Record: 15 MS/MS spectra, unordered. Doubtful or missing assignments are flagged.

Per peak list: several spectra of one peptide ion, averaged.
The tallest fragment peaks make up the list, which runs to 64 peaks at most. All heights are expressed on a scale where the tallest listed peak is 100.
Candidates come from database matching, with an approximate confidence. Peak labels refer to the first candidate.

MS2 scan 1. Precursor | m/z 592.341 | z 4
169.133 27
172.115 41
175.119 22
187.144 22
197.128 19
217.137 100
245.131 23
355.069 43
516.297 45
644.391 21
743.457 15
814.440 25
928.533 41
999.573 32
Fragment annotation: 175.12 y1, 516.30 y4, 644.39 y5, 743.46 y6, 928.53 y9, 999.57 y10, 245.13 b2, 217.14 a2, 169.13 internal-PV-28, 197.13 internal-PV
Putative peptide: MLTLLNRTDIPVAGGAVKPLMR (confidence 90%)
Modified residues: none
Theoretical neutral mass: 2365.3338 Da
Share of listed intensity explained: 73%
Protein match: Pyrimidine-specific ribonucleoside hydrolase RihA (rihA, P41409)

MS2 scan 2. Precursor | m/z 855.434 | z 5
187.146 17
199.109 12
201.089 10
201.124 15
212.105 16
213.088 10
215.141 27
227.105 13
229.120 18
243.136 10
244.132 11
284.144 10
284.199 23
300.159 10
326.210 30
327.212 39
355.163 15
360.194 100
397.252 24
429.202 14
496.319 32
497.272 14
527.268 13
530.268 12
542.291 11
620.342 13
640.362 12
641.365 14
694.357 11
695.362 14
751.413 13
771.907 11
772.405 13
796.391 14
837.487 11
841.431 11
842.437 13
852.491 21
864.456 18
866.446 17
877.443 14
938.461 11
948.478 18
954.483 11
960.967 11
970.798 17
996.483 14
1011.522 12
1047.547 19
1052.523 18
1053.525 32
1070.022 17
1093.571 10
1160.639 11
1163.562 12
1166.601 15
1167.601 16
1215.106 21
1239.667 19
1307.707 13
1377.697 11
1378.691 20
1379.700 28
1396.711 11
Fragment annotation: 877.44 y8, 948.48 y9, 1047.55 y10, 1160.64 y11, 1307.71 y12, 864.46 y15^2, 215.14 b2, 1239.67 b11, 620.34 b11^2, 772.41 y7-18, 187.15 a2, 284.20 a3
Putative peptide: LTPEQAEQIKTLLQYSPSSTN[Deamidated]SQPWHFIVASTEEGKAR (confidence 55%)

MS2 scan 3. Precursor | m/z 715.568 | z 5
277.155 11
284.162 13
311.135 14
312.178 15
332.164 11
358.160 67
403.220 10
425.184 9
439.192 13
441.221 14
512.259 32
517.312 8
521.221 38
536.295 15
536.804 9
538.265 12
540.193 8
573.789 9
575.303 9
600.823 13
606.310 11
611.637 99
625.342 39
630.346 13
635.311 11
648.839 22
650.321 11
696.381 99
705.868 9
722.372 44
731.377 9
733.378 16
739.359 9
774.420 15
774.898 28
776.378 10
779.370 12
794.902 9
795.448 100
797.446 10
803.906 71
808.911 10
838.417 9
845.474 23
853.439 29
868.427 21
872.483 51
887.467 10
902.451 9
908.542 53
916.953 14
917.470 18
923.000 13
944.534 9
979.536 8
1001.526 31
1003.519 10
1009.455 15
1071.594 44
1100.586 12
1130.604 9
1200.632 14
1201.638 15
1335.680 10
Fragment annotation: 312.18 y2, 441.22 y3, 512.26 y4, 625.34 y5, 696.38 y6, 795.45 y7, 908.54 y8, 1071.59 y9, 536.30 y9^2, 1200.63 y10, 600.82 y10^2, 705.87 y12-18^2, 358.16 internal-DLE, 521.22 internal-DLEY, 536.80 y9^2+i, 1201.64 y10+i
Putative peptide: MLPIAANYRGN[Deamidated]GGWIM[Oxidation]NIRDLEYLVALAEHR (confidence 60%); else MLPIAANYRGNGGWIM[Oxidation]N[Deamidated]IRDLEYLVALAEHR (confidence 15%); else MLPIAAN[Deamidated]YRGNGGWIM[Oxidation]NIRDLEYLVALAEHR (confidence 10%)

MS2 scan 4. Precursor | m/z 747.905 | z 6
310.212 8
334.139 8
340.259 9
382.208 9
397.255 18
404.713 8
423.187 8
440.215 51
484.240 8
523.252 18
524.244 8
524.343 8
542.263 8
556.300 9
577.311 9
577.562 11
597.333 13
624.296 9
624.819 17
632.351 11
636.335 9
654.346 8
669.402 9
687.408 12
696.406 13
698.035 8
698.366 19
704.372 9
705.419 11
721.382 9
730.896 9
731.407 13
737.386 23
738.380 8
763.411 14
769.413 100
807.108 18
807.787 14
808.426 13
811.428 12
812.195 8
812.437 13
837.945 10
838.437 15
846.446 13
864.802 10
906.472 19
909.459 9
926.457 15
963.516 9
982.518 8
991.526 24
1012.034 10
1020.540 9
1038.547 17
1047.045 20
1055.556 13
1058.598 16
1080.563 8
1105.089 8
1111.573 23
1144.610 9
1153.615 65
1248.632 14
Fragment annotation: 397.26 y3, 597.33 y5, 696.41 y6, 811.43 y7, 926.46 y8, 1111.57 y10, 1248.63 y11, 624.82 y11^2, 730.90 y13^2, 837.95 y15^2, 906.47 y16^2, 991.53 y18^2, 1055.56 y19^2, 1105.09 y20^2, 1153.62 y21^2, 769.41 y21^3, 807.11 y22^3, 340.26 b3, 705.42 b6, 1038.55 b9, 982.52 y18-18^2, 1047.05 y19-17^2, 1144.61 y21-18^2, 524.34 b5-18, 687.41 b6-18, 963.52 b8-18, 1020.54 b9-18, 310.21 internal-LPV, 334.14 internal-FEG, 382.21 internal-PVQG, 440.22 internal-PNLD, 632.35 internal-PVQGLH, 654.35 internal-PNLDTI, 731.41 y13^2+i, 838.44 y15^2+i
Putative peptide: LLLTTYFEGVTPNLDTITALPVQGLHVDLVHGKDDVAELHK (confidence 90%)
Modified residues: none
Theoretical neutral mass: 4481.3846 Da
Share of listed intensity explained: 67%
Protein match: 5-methyltetrahydropteroyltriglutamate--homocysteine methyltransferase (metE, P25665)

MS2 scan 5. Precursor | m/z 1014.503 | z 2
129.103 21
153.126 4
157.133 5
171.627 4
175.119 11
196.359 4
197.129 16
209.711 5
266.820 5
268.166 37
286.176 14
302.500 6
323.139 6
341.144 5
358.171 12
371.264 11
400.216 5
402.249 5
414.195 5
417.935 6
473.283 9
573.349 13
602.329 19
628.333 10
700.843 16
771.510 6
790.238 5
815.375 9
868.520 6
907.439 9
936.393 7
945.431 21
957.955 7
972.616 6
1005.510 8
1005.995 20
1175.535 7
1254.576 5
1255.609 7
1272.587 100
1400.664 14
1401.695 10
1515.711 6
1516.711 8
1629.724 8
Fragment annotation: 175.12 y1, 402.25 y3, 473.28 y4, 602.33 y5, 945.43 y9, 1175.54 y11, 1272.59 y12, 1400.66 y13, 700.84 y13^2, 1515.71 y14, 1629.72 y15, 815.38 y15^2, 907.44 y17^2, 957.96 y18^2, 286.18 b3, 628.33 b6, 1254.58 y12-18, 197.13 b2-18, 268.17 b3-18, 1005.51 precursor-18^2, 1006.00 precursor-17^2, 358.17 internal-NDK, 400.22 internal-TAIN, 414.20 internal-AIND, 1516.71 y14+i
Putative peptide: LTAINDKPTEGNGDEALNR (confidence 99%)
Modified residues: none
Theoretical neutral mass: 2026.9920 Da
Share of listed intensity explained: 73%

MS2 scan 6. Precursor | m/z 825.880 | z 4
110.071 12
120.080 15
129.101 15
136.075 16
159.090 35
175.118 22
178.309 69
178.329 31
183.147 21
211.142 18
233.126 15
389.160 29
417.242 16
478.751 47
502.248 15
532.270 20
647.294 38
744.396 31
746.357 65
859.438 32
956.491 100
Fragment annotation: 175.12 y1, 417.24 y3, 532.27 y4, 647.29 y5, 746.36 y6, 859.44 y7, 956.49 y8, 478.75 y8^2, 389.16 b3, 502.25 b4, 183.15 internal-PL-28, 211.14 internal-PL, 110.07 imm. H, 136.08 imm. Y, 159.09 imm. W
Putative peptide: MAWLATQEN[Deamidated]GEQVEHEETPYPLVDDLER (confidence 90%)
Modified residues: deamidation on N9
Theoretical neutral mass: 3299.4929 Da
Share of listed intensity explained: 73%
Protein match: tRNA (cytidine/uridine-2'-O-)-methyltransferase TrmJ (trmJ, P0AE01)

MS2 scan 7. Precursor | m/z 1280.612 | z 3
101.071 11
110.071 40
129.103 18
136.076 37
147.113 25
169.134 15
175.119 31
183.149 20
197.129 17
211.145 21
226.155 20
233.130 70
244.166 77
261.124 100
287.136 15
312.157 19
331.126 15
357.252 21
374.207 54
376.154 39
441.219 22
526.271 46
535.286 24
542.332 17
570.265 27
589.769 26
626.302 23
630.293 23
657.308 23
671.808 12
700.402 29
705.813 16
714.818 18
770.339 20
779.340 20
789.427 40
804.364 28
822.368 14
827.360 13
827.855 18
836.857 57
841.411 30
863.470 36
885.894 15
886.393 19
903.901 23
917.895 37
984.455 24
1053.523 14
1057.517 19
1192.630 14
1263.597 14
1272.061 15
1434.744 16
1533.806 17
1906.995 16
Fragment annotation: 147.11 y1, 244.17 y2, 357.25 y3, 542.33 y5, 700.40 y7, 863.47 y8, 1192.63 y11, 1434.74 y13, 1533.81 y14, 1907.00 y17, 261.12 b2, 376.15 b3, 626.30 b5, 984.46 b8, 589.77 b10^2, 714.82 b12^2, 779.34 b13^2, 917.90 b15^2, 129.10 y1-18, 226.16 y2-18, 197.13 b2-64, 312.16 b3-64, 1057.52 b9-64, 705.81 b12-18^2, 770.34 b13-18^2, 827.36 b14-18^2, 827.86 b14-17^2, 233.13 a2, 183.15 internal-LP-28, 211.15 internal-LP, 287.14 internal-TGQ, 331.13 internal-SEN, 374.21 internal-PYL, 101.07 imm. Q, 110.07 imm. H, 136.08 imm. Y
Putative peptide: M[Oxidation]LDLHTEQHGYSENYVPYLVNQDTLYGTGQLPK (confidence 99%)
Modified residues: oxidation on M1
Theoretical neutral mass: 3838.8149 Da
Share of listed intensity explained: 67%
Protein match: Serine--tRNA ligase (serS, P0A8L1)

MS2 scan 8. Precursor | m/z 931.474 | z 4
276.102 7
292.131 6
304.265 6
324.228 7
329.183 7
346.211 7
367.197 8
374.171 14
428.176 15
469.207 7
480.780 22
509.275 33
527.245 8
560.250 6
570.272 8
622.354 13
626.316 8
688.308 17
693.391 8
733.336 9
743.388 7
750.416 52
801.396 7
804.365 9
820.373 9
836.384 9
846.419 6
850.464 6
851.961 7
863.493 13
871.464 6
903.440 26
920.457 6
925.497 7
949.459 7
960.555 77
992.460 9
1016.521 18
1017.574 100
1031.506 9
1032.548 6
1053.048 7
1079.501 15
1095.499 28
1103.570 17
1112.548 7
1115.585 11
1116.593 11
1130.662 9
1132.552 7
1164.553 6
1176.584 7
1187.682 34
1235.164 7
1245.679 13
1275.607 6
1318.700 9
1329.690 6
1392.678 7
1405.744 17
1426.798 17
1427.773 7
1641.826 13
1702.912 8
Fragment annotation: 346.21 y3, 509.28 y4, 622.35 y5, 693.39 y6, 750.42 y7, 863.49 y8, 960.56 y9, 480.78 y9^2, 1017.57 y10, 1130.66 y11, 1187.68 y12, 1318.70 y13, 1405.74 y14, 1702.91 y17, 851.96 y17^2, 925.50 y18^2, 329.18 y3-17, 367.20 y7-17^2, 276.10 internal-SMG, 292.13 internal-YQ, 374.17 internal-PEF
Putative peptide: LSSYPHPKLM[Oxidation]PEFW[Oxidation]QFPTVSMGLGPIGAIYQAK (confidence 80%)

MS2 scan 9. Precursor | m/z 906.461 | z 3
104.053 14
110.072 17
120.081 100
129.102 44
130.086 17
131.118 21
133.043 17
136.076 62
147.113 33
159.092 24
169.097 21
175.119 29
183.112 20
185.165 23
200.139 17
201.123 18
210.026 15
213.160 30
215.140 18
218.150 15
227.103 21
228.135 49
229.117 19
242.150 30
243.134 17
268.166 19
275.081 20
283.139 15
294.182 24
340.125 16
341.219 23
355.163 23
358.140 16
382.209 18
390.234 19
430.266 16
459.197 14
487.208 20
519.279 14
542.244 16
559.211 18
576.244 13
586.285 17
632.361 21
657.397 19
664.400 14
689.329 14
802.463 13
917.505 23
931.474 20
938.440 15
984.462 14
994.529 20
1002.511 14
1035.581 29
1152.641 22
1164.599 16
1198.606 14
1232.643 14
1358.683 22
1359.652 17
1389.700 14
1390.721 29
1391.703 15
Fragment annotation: 147.11 y1, 430.27 y4, 1164.60 y10, 242.15 b2, 129.10 y1-18, 130.09 y1-17, 358.14 internal-PEM, 104.05 imm. M, 120.08 imm. F, 159.09 imm. W
Putative peptide: LQN[Deamidated]ADLVVWVGPEMEAFMQKPVSK (confidence 60%)

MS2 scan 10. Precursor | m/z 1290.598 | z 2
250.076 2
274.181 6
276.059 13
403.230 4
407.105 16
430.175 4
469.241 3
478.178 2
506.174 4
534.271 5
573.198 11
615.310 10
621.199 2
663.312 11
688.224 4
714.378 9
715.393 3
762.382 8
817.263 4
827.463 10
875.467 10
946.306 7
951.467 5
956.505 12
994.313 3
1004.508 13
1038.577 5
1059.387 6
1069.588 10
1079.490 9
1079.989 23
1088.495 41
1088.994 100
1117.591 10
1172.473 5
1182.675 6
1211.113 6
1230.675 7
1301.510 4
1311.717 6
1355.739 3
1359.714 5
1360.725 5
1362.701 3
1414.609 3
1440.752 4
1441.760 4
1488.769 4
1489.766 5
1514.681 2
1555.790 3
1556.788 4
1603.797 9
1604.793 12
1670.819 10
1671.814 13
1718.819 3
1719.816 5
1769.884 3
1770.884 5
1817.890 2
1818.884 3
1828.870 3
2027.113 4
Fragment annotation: 403.23 y3, 534.27 y4, 663.31 y5, 762.38 y6, 875.47 y7, 1004.51 y8, 1117.59 y9, 1230.68 y10, 1359.71 y11, 1488.77 y12, 1603.80 y13, 1718.82 y14, 1817.89 y15, 1360.73 y11+i, 1489.77 y12+i, 1604.79 y13+i, 1719.82 y14+i, 1818.88 y15+i
Putative peptide: LN[Deamidated]KC[Carbamidomethyl]DMVDDEELLELVEMEVR (confidence 99%)
Modified residues: deamidation on N2 and carbamidomethylation on C4
Theoretical neutral mass: 2579.1805 Da
Share of listed intensity explained: 22%

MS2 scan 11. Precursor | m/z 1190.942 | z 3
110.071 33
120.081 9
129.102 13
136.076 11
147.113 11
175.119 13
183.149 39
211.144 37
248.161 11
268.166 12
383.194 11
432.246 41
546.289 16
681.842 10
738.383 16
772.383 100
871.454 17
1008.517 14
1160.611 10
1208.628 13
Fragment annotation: 147.11 y1, 248.16 y2, 432.25 y4, 546.29 y5, 772.38 y7, 871.45 y8, 1008.52 y9, 1208.63 y11, 211.14 b2, 1160.61 b11, 738.38 b14^2, 129.10 y1-18, 183.15 a2, 268.17 internal-PLG, 383.19 internal-PLGN[Deamidated], 110.07 imm. H
Putative peptide: LPLGN[Deamidated]ATQVQHLSDLLNM[Oxidation]SDVVSLHVPENPSTK (confidence 80%); else LPLGNATQVQHLSDLLN[Deamidated]M[Oxidation]SDVVSLHVPENPSTK (confidence 5%)
Protein match: D-3-phosphoglycerate dehydrogenase (serA, P0A9T0)

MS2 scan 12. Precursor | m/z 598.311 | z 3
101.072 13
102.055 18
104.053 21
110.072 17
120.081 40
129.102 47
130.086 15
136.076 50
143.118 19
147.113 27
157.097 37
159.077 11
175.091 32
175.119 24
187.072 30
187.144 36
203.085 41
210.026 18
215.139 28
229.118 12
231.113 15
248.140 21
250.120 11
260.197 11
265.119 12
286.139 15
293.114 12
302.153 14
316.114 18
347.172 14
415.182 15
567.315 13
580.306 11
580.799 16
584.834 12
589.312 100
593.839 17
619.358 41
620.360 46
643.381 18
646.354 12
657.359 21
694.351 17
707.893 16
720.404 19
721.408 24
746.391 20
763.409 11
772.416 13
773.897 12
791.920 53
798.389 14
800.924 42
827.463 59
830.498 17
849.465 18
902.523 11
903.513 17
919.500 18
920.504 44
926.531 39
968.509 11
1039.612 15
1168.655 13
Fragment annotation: 147.11 y1, 260.20 y2, 830.50 y7, 646.35 y12^2, 746.39 y14^2, 203.09 b2, 302.15 b3, 129.10 y1-18, 130.09 y1-17, 175.09 a2, 102.06 imm. E, 104.05 imm. M
Putative peptide: MAVAESGM[Oxidation]GIVEDKVIK (confidence 90%)
Modified residues: oxidation on M8
Theoretical neutral mass: 1791.9111 Da
Share of listed intensity explained: 18%
Protein match: Bifunctional aldehyde-alcohol dehydrogenase AdhE (adhE, P0A9Q7)

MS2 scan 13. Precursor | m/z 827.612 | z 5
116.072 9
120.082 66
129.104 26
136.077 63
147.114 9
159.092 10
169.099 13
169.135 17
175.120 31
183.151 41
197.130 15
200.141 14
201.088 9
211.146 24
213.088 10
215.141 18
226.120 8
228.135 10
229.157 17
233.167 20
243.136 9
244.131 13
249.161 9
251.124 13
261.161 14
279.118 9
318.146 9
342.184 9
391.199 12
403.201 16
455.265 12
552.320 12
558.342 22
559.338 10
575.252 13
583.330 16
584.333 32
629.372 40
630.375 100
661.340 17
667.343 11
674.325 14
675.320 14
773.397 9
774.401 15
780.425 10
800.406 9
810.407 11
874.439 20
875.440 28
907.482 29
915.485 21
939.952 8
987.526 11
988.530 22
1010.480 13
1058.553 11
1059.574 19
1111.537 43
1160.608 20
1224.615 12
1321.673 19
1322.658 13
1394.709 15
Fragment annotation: 175.12 y1, 558.34 y5, 907.48 y8, 1224.62 y35^3, 279.12 b2, 251.12 a2, 120.08 imm. F, 159.09 imm. W, 559.34 y5+i
Putative peptide: MFSPAIGIVEDPVTGN[Deamidated]AN[Deamidated]GPMGAWLVHHNVLPHDGNVLR (confidence 25%); else MFSPAIGIVEDPVTGNAN[Deamidated]GPMGAWLVHHN[Deamidated]VLPHDGNVLR (confidence 25%); else MFSPAIGIVEDPVTGN[Deamidated]ANGPMGAWLVHHN[Deamidated]VLPHDGNVLR (confidence 5%)

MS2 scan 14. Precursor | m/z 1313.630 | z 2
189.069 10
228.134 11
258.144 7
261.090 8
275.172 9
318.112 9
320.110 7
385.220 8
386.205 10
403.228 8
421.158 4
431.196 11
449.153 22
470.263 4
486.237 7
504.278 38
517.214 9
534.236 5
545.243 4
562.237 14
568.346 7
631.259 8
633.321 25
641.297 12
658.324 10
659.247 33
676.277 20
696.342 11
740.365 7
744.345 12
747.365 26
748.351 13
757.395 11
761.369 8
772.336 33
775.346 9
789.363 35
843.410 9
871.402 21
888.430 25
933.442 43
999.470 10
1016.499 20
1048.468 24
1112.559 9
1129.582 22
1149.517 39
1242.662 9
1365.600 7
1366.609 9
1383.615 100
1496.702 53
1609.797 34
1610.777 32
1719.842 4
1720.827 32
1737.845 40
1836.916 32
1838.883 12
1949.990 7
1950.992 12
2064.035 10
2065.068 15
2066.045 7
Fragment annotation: 275.17 y2, 403.23 y3, 504.28 y4, 633.32 y5, 747.37 y6, 933.44 y7, 1048.47 y8, 1149.52 y9, 1383.62 y11, 1496.70 y12, 1609.80 y13, 1737.85 y14, 1836.92 y15, 1949.99 y16, 189.07 b2, 320.11 b3, 449.15 b4, 562.24 b5, 258.14 y2-17, 385.22 y3-18, 386.21 y3-17, 1365.60 y11-18, 1719.84 y14-18, 1720.83 y14-17, 659.25 b6-18, 772.34 b7-18, 871.40 b8-18, 999.47 b9-18, 1112.56 b10-18, 421.16 a4, 534.24 a5, 228.13 internal-VQ, 261.09 internal-ME, 318.11 internal-GME, 431.20 internal-GMEL, 1366.61 y11-18+i, 1610.78 y13+i, 1950.99 y16+i
Putative peptide: MGMELN[Deamidated]LVQLIAYTDWNETQQK (confidence 99%)
Modified residues: deamidation on N6
Theoretical neutral mass: 2625.2455 Da
Share of listed intensity explained: 72%
Protein match: Glycerophosphodiester phosphodiesterase, periplasmic (glpQ, P09394)

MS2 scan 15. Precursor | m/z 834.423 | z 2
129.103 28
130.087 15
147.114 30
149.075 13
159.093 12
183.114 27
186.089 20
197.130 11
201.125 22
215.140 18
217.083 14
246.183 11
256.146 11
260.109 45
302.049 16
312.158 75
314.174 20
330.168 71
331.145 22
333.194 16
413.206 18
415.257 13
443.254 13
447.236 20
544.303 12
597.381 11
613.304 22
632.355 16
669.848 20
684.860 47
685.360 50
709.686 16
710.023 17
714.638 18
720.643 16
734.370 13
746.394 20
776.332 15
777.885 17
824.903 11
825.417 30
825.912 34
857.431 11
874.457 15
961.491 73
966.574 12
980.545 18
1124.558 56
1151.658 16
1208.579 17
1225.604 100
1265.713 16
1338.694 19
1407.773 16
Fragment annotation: 147.11 y1, 333.19 y2, 447.24 y3, 632.36 y5, 746.39 y6, 874.46 y7, 961.49 y8, 1124.56 y9, 1225.60 y10, 613.30 y10^2, 1338.69 y11, 669.85 y11^2, 734.37 y12^2, 777.89 y13^2, 201.13 b2, 330.17 b3, 443.25 b4, 544.30 b5, 129.10 y1-18, 130.09 y1-17, 857.43 y7-17, 1208.58 y10-17, 183.11 b2-18, 312.16 b3-18, 415.26 a4, 825.42 precursor-18^2, 825.91 precursor-17^2, 197.13 internal-IT-18, 215.14 internal-IT, 217.08 internal-SE, 159.09 imm. W
Putative peptide: LSEITYSQNGKNWK (confidence 99%)
Modified residues: none
Theoretical neutral mass: 1666.8315 Da
Share of listed intensity explained: 65%
Protein match: Outer-membrane lipoprotein LolB (lolB, P61320)

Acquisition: organism=Escherichia coli. The spectra were recorded with HCD fragmentation.